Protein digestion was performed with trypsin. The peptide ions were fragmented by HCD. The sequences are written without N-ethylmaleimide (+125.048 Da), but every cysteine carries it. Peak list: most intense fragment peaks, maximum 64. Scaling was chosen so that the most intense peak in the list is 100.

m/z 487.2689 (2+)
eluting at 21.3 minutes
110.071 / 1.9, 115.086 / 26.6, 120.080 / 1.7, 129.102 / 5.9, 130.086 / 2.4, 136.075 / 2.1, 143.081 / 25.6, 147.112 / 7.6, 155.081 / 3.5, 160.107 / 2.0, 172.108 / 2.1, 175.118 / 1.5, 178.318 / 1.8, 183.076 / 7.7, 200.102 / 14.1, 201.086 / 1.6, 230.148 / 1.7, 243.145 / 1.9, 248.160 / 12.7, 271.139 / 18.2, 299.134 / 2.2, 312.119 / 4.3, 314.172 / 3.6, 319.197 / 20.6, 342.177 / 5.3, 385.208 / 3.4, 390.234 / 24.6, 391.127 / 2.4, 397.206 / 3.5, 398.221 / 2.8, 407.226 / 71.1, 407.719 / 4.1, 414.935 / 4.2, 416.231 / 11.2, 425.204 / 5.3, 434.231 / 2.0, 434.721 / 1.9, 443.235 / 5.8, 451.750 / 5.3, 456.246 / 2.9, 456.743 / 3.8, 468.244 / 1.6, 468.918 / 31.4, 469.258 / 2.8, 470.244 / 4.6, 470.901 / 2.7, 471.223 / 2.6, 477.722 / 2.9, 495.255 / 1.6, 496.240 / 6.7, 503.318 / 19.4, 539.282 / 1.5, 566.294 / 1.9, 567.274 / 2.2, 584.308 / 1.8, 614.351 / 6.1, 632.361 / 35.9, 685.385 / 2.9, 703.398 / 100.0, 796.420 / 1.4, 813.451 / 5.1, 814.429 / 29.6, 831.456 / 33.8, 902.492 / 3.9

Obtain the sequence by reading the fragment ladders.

Precursor neutral mass is 972.523 Da (m/z 487.2689, charge state 2+).

y series, read from the C-terminus, beginning at water plus a proton (19.018):
y1 147.112: +128.094 = K
y2 248.160: +101.048 = T
y3 319.197: +71.037 = A
y4 390.234: +71.037 = A
y5 503.318: +113.084 = L/I
y6 632.361: +129.043 = E
y7 703.398: +71.037 = A
y8 831.456: +128.058 = Q
y9 902.492: +71.036 = A
From the last y ion up to MH+: 71.04 = A

Stepping through the b ions from the N-terminus, beginning from a proton (1.007):
b2 143.081: +142.074 = tentatively A + A
b3 271.139: +128.058 = Q
b4 342.177: +71.038 = A
b5 471.223: +129.046 = E
b6 584.308: +113.085 = L/I

The peptide in the match is AAQAELAATK, at 972.524 Da by calculation. Telling L from I takes more than these masses.

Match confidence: 99%
Explained peaks: y1 147.112, y2 248.160, y3 319.197, y4 390.234, y5 503.318, y6 632.361, y7 703.398, y8 831.456, y8^2 416.231, y9 902.492, y9^2 451.750, b2 143.081, b3 271.139, b4 342.177, b5 471.223, b6 584.308, y1-H2O 129.102, y1-NH3 130.086, y2-H2O 230.148, y6-H2O 614.351, y7-H2O 685.385, y8-H2O 813.451, y8-NH3 814.429, y8-H2O^2 407.226, y8-NH3^2 407.719, y9-NH3^2 443.235, b6-H2O 566.294, b6-NH3 567.274, a2 115.086, a3 243.145, internal AQ-CO 172.108, internal AE-H2O 183.076, internal AQ 200.102, internal AE 201.086, internal AEL 314.172, internal AELA 385.208